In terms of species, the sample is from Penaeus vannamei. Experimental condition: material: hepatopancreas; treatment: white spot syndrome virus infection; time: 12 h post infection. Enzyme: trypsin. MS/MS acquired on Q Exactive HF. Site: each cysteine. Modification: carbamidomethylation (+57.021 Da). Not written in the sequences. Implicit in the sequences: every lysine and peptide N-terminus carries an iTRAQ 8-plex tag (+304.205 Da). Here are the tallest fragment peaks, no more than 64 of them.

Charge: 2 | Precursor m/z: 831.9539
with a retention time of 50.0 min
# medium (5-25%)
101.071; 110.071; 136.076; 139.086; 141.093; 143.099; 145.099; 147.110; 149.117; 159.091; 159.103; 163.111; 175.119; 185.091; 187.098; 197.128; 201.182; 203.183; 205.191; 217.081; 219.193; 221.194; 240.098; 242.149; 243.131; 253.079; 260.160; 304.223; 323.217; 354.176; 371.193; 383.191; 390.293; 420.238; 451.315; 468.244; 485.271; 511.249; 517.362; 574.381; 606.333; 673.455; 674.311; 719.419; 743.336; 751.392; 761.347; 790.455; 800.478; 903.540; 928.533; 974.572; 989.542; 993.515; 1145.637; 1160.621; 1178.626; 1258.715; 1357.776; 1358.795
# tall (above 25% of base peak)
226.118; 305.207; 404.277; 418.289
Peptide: LPGLDQYSPQQI (confidence 0.80)
Measured neutral mass: 1661.893 Da
Identified fragments:
101.07 Imm-Q
136.08 Imm-Y
242.15 y2-H2O
243.13 y2-NH3
260.16 y2
354.18 PQQ internal
371.19 y3-NH3
383.19 PGLD internal
390.29 a1
418.29 b1
468.24 y4-NH3
485.27 y4
511.25 PGLDQ internal
674.31 PGLDQY internal
800.48 b5
928.53 b6
1160.62 b8-H2O
1178.63 b8